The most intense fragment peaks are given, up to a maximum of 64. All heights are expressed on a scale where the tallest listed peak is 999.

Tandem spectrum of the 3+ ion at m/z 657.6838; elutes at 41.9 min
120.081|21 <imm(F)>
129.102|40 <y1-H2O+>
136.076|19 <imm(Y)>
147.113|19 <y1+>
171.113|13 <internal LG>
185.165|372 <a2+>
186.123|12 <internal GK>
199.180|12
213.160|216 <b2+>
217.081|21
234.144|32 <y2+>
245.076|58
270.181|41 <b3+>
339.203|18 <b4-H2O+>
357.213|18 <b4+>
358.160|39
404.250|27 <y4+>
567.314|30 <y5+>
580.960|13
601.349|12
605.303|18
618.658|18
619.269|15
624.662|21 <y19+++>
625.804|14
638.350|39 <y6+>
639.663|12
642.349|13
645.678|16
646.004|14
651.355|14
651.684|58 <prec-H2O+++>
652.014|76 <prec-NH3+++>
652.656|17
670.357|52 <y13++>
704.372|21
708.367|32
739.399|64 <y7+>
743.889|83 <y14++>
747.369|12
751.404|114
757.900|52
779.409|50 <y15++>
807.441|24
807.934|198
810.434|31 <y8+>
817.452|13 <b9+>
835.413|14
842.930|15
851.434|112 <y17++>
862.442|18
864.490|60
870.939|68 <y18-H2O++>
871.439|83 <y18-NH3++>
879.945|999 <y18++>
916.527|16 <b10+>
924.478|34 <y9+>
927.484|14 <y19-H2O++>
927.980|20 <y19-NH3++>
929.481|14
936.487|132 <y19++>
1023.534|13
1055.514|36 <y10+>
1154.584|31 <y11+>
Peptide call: VLGSGAFGKVMNATAYGISK
Match confidence: near certain
Chemical formula: C88H143N23O26S
Explained intensity: 77%
Bond coverage: 17 of 19

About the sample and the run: Experimental condition: run type: standard. Tandem mass spectra were obtained by HCD. No biological sample was used; the peptides were synthesised.